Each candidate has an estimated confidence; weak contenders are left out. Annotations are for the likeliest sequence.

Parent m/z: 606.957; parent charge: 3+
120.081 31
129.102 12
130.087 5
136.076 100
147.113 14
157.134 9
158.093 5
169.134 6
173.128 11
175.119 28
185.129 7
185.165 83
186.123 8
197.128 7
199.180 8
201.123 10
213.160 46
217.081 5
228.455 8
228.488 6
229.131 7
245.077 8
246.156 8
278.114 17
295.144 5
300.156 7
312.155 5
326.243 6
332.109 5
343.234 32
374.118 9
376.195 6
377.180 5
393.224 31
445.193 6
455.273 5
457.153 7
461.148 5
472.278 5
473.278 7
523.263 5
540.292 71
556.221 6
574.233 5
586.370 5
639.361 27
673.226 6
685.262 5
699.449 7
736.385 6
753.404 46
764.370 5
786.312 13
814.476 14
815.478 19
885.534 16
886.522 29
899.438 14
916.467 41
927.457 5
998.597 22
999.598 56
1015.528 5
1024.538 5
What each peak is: 120.081 Imm-F, 136.076 Imm-Y, 158.093 y1-17, 173.128 a2, 175.119 y1, 201.123 b2, 217.081 internal SE, 229.131 y2-17, 245.077 internal ED, 246.156 y2, 278.114 internal YN, 295.144 internal FF, 312.155 b3-18, 332.109 internal SED, 374.118 internal EDE, 376.195 y3-17, 377.180 internal VYN, 393.224 y3, 445.193 b4, 461.148 internal SEDE, 523.263 y4-17, 540.292 y4, 556.221 b5-18, 574.233 b5, 639.361 y5, 685.262 b6-18, 753.404 y6, 786.312 b7-18, 899.438 y7-17, 916.467 y7, 1015.528 y8
Top hit: LSEDEETVYNVFFAR
Probability correct: 0.99
Alternative assignments: none found
PTMs: none | Chemical formula: C82H119N19O28 | Intensity explained: 53% | Backbone bonds with an ion: 11 of 14 | Protein: Transcription termination factor 2 (TTF2, Q9UNY4) | Residues: 847-861 | Measured neutral mass: 1817.849 Da | Stretches of unproven order: L1-S2, E3-D4, E6-T7

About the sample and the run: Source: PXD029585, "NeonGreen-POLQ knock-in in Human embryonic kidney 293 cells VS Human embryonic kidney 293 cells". organism=Homo sapiens. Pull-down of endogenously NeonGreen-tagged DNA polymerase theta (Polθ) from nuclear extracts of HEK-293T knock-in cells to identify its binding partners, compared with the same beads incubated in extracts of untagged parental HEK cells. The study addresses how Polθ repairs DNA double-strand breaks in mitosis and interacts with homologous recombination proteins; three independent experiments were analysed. Recorded for this sample: strain: HEK-293T; material: nuclear extract; extract: mNeonGreen-Trap immunoprecipitation. The protease here was trypsin. MS2 spectra: HCD, acquired on Orbitrap Exploris 480.